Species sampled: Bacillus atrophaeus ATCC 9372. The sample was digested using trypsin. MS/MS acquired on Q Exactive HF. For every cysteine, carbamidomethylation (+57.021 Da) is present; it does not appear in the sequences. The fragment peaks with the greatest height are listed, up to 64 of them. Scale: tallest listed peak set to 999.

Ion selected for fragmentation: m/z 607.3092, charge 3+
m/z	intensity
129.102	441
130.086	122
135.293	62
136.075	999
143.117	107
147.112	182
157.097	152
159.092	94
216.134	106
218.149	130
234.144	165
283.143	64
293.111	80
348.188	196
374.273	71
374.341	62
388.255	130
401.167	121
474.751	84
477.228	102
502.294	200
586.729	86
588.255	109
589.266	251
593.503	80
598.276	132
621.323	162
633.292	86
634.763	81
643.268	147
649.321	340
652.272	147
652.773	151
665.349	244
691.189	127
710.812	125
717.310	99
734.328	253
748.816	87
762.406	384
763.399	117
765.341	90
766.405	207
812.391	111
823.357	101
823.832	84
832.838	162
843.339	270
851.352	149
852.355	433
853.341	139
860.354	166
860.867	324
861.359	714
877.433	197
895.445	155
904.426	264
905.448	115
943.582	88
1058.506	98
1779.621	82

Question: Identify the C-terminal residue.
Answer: Lysine, written K.

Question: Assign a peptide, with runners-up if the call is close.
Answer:
  KYDEILYETYNGIAK [firm, 99%]

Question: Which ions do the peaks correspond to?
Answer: y1-H2O at 129.102 | y1-NH3 at 130.086 | imm(Y) at 136.075 | y1 at 147.112 | y2 at 218.149 | y4 at 388.255 | y5 at 502.294 | a5 at 621.323 | b5 at 649.321 | y6 at 665.349 | b6 at 762.406 | y7 at 766.405 | y8-H2O at 877.433 | y8 at 895.445 | y9 at 1058.506

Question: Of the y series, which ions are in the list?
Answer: y1, y2, y4, y5, y6, y7, y8 and y9.